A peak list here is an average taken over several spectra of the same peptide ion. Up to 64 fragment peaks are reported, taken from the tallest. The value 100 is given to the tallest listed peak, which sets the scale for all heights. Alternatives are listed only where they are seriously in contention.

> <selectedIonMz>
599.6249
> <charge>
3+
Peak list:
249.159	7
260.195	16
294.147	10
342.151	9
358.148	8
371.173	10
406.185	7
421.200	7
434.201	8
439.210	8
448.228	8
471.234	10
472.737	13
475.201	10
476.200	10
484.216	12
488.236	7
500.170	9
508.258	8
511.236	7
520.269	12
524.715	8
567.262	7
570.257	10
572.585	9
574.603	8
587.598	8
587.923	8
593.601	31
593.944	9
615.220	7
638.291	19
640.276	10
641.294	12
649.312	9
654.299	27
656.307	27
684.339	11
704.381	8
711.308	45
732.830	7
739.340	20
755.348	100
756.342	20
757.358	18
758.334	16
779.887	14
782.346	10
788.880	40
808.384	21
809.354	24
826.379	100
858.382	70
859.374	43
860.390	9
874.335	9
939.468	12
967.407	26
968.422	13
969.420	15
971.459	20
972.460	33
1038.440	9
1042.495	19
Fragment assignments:
  439.210 y3
  567.262 y4
  654.299 y5
  755.348 y6
  826.379 y7
  939.468 y8
  788.880 y15^2+
  640.276 b7
  711.308 b8
  858.382 b9
  971.459 b10
  1042.495 b11
  421.200 y3-H2O
  808.384 y7-H2O
  809.354 y7-NH3
  779.887 y15-H2O^2+
  593.944 parent-NH3^3+
  756.342 y6 M+1
  757.358 y6 M+2
  859.374 b9 M+1
  860.390 b9 M+2
Top hit: GYGGPHAAFLATSQEYK
Conf.: near certain
PTMs: none
Chemical formula: C82H117N21O25
Monoisotopic mass: 1795.8529 Da
Explained intensity: 55%
Backbone bonds with an ion: 9 of 16

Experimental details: This one is from Zea mays. Peptides were fragmented with CID.